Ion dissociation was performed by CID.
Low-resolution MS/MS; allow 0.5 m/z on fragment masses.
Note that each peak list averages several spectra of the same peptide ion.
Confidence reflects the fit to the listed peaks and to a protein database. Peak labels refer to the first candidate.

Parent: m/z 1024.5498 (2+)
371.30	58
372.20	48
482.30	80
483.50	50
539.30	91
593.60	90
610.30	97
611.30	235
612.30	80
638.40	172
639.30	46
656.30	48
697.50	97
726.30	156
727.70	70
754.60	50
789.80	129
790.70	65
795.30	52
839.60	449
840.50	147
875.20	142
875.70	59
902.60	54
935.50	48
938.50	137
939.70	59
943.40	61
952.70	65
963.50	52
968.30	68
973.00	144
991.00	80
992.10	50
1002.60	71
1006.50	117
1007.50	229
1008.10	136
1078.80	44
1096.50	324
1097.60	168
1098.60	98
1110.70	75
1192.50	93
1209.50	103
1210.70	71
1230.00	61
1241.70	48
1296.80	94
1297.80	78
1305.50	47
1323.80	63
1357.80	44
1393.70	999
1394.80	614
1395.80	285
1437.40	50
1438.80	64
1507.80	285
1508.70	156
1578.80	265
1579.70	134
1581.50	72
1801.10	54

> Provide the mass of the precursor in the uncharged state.
First m/z − 1.00728, then × 2: 2047.085 Da.

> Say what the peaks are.
b3 = 371.30, y4 = 482.30, y5 = 611.30, y5 M+1 = 612.30, b6-NH3 = 638.40, b6-NH3 M+1 = 639.30, y13²⁺ = 697.50, y6 = 726.30, y14²⁺ = 754.60, y15²⁺ = 789.80, y16²⁺ or y7 = 839.60, y17²⁺ = 875.20, b9-NH3 = 935.50, y8 = 938.50, b9 = 952.70, y10 = 1096.50, y10 M+1 = 1097.60, b11 = 1110.70, y11 or b12 = 1209.50, y12 = 1296.80, y12 M+1 = 1297.80, y13 = 1393.70, y13 M+1 = 1394.80, y14 = 1507.80, y14 M+1 = 1508.70, y15 = 1578.80, y15 M+1 = 1579.70

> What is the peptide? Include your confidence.
WLAVANPSLSAVLDEHLGR (confidence 0.99)

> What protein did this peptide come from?
Glycogen phosphorylase (glgP, P0AC86), residues 473 to 491.

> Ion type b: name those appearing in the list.
b3, b9 and b11.

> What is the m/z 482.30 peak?
m/z 482.30 represents y4, namely the last 4 residues (HLGR), charge 1+.

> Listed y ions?
y4, y5, y6, y8, y10, y12, y13, y14, y15 and y17.